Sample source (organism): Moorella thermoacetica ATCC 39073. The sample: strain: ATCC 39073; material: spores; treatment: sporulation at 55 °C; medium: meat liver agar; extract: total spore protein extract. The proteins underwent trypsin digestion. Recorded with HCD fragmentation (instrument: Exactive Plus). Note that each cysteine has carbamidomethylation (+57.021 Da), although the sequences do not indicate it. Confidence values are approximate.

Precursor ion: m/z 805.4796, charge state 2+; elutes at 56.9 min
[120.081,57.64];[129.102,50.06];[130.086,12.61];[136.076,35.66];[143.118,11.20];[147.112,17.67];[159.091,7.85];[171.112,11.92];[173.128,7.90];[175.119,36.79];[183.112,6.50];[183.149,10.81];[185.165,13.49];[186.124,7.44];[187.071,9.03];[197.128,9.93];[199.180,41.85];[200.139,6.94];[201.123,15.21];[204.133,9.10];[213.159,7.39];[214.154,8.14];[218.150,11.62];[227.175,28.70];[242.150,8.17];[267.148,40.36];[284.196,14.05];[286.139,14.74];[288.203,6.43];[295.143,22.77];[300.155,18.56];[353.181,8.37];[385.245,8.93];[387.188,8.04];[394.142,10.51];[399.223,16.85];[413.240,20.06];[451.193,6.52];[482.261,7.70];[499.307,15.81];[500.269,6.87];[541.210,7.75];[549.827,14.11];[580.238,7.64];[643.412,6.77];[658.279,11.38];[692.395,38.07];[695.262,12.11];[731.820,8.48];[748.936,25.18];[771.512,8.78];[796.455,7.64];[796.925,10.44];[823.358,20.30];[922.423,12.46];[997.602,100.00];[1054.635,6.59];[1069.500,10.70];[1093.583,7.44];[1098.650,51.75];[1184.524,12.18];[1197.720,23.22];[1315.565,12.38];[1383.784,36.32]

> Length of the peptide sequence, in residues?
14 residues long.

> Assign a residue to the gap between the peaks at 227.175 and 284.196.
The two peaks differ by 57.021; this matches glycine (G), residue mass 57.021.

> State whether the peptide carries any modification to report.
Nope.

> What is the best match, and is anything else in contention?
ILGEVTPEKLEILR
Certainty: confident

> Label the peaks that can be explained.
- y1, 175.12
- y2, 288.20
- y5, 643.41
- y6, 771.51
- y8, 997.60
- y8++, 499.31
- y9, 1098.65
- y9++, 549.83
- y10, 1197.72
- y12, 1383.78
- y12++, 692.40
- y13++, 748.94
- b2, 227.18
- b3, 284.20
- b4, 413.24
- a2, 199.18
- a4, 385.25
- int(LG-CO), 143.12
- int(LG), 171.11
- int(VT-CO), 173.13
- int(VT-H2O), 183.11
- int(GE), 187.07
- int(VT), 201.12
- int(GEV), 286.14
- int(LGE), 300.16
- int(GEVT), 387.19
- int(LGEV), 399.22
- int(EKLE), 500.27

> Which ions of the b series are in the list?
b2, b3 and b4.

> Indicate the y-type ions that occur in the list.
y1, y2, y5, y6, y8, y9, y10, y12 and y13.